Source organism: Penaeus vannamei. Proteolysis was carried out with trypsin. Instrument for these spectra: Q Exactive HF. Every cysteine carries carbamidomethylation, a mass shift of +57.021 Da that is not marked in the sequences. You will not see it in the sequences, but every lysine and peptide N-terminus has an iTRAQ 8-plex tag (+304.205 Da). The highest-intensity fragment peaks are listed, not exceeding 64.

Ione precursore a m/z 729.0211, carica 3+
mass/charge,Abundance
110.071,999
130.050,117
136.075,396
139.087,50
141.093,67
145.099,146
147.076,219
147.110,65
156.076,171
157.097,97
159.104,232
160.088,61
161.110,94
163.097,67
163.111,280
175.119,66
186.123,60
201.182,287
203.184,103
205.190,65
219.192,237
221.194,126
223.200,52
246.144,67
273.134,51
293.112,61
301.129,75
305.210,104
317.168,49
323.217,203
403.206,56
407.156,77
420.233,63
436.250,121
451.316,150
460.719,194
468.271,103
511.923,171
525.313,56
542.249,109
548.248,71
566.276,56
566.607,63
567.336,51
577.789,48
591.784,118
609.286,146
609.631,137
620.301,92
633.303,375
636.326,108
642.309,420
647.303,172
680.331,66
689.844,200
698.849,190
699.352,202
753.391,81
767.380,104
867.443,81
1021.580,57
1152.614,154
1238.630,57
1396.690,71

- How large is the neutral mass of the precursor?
  2184.041 Da, which is the difference m/z − 1.00728 multiplied by 3.

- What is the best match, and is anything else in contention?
  NDRDDYVTIHYENVQ (almost certain)

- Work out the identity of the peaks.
  147.08 -> y1, 246.14 -> y2, 633.30 -> y10++, 403.21 -> b4++, 460.72 -> b5++, 542.25 -> b6++, 591.78 -> b7++, 642.31 -> b8++, 1396.69 -> b9, 698.85 -> b9++, 767.38 -> b10++, 130.05 -> y1-NH3, 689.84 -> b9-H2O++, 273.13 -> internal-HY-CO, 293.11 -> internal-YE, 301.13 -> internal-HY, 407.16 -> internal-YEN, 110.07 -> imm(H), 136.08 -> imm(Y), 305.21 -> tag ion, 699.35 -> b9++ M+1

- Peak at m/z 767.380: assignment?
  You are looking at b10++ at m/z 767.380, which corresponds to the first 10 residues (NDRDDYVTIH), charge 2+.

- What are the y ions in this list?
  y1, y2 and y10.

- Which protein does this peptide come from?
  Metalloendopeptidase (C7M84_020532, A0A3R7QAF3), residues 166 to 180.